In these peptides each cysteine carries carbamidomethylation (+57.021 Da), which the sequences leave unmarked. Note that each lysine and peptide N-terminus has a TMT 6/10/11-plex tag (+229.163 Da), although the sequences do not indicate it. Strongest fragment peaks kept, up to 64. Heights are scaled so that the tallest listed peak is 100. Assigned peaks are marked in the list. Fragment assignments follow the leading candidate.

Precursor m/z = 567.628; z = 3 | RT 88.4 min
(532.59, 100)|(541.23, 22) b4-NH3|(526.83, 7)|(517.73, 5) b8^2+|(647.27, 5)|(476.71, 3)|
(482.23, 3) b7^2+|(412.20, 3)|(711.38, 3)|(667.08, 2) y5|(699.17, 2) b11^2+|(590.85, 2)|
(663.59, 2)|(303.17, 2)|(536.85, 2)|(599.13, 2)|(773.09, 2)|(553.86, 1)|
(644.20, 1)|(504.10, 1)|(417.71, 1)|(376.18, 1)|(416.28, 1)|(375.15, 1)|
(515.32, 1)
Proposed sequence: VATGLYEAYEAER [highly likely]
Modified residues: only the fixed ones
Elemental formula: C73[13C]4H118N17[15N]O25
Theoretical neutral mass: 1699.8620 Da
Explained intensity: 20%
Protein match: Coiled-coil domain-containing protein 177 (Ccdc177, Q3UHB8)
Protein's organism: Mus musculus
Observed mass: 1699.862 Da
Stretches of unproven order: V1-E7, Y9-A11, E12-R13

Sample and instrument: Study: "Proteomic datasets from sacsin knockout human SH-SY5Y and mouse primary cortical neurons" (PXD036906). Sample organism: Mus musculus. The proteins were cleaved with trypsin. Fragmentation type: CID. Fragment m/z values are accurate only to about 0.5.